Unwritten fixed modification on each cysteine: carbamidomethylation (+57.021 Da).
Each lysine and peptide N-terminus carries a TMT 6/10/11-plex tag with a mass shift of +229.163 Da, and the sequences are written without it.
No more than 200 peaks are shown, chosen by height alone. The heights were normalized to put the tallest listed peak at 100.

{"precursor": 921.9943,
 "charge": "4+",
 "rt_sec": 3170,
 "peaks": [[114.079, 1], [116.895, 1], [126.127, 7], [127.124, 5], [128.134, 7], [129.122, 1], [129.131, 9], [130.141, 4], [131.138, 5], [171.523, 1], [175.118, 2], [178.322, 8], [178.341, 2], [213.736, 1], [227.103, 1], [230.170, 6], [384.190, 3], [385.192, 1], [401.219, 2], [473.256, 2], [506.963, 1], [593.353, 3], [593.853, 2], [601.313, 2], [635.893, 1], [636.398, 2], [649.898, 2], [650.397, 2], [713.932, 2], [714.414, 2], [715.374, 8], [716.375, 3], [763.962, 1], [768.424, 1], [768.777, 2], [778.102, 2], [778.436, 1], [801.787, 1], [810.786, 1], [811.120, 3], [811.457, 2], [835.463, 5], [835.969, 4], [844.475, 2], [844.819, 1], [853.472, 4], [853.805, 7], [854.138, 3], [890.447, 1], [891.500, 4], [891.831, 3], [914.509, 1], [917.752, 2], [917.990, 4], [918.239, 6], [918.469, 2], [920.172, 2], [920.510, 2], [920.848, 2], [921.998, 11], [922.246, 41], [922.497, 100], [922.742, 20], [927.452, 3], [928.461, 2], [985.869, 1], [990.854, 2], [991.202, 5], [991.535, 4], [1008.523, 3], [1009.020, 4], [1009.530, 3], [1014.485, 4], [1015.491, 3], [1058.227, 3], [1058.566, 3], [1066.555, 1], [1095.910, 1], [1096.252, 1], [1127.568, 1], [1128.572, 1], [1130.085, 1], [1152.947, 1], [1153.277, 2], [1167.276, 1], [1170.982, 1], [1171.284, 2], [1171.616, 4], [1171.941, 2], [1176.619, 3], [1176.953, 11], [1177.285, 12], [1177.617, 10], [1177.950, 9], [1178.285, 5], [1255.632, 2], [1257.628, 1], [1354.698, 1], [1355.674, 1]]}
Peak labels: 126.127 (tag reporter) | 127.124 (tag reporter) | 128.134 (tag reporter) | 129.131 (tag reporter) | 130.141 (tag reporter) | 131.138 (tag reporter) | 175.118 (y1) | 227.103 (PE internal) | 230.170 (tag ion) | 384.190 (y3-NH3) | 385.192 (y3-NH3 iso1) | 401.219 (y3) | 473.256 (b3) | 593.353 (b7^2) | 593.853 (b7^2 iso1) | 601.313 (b4) | 649.898 (b8^2) | 650.397 (b8^2 iso1) | 713.932 (b9^2) | 715.374 (y7) | 716.375 (y7 iso1) | 810.786 (b16^3) | 835.463 (b11^2) | 835.969 (b11^2 iso1) | 853.472 (b17^3) | 853.805 (b17^3 iso1) | 854.138 (b17^3 iso2) | 917.752 (p-NH3^4) | 920.172 (b19^3) | 920.510 (b19^3 iso1) | 920.848 (b19^3 iso2) | 921.998 (p^4) | 922.246 (p^4 iso1) | 922.497 (p^4 iso2) | 922.742 (p^4 iso3) | 927.452 (y9) | 928.461 (y9 iso1) | 991.202 (y23^3) | 991.535 (y23^3 iso1) | 1008.523 (y17^2) | 1009.020 (y17^2 iso1) | 1009.530 (y17^2 iso2) | 1014.485 (y10) | 1015.491 (y10 iso1) | 1127.568 (y11) | 1128.572 (y11 iso1) | 1255.632 (y12) | 1354.698 (y13)
Proposed sequence: GGEQINKIQQDSGCKVQISPDSGGLPER
Reliability: 99%
Modified residues: only the fixed ones; Chemical formula: C147[13C]12H265N42[15N]3O52S; Calculated mass: 3683.9510 Da; Share of listed intensity explained: 70%; Bonds covered: 15 of 27; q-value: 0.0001; Protein match: Far upstream element-binding protein 2 (KHSRP, Q92945); Position in protein: 163-190; Organism: Homo sapiens; Measured neutral mass: 3683.948 Da; Residues whose order the peaks leave open: G1-E3, N6-K7, Q10-D11, S12-K15, P20-D21, S22-L25, P26-E27

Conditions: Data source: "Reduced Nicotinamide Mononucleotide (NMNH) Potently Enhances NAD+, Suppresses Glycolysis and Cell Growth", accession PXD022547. Sample: Homo sapiens. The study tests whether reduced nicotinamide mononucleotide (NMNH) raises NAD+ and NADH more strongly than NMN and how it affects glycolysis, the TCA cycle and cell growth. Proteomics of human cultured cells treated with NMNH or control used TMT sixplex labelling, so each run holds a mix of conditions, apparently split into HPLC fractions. Proteolysis: trypsin. Instrument: Orbitrap Fusion Lumos (fragmentation by HCD).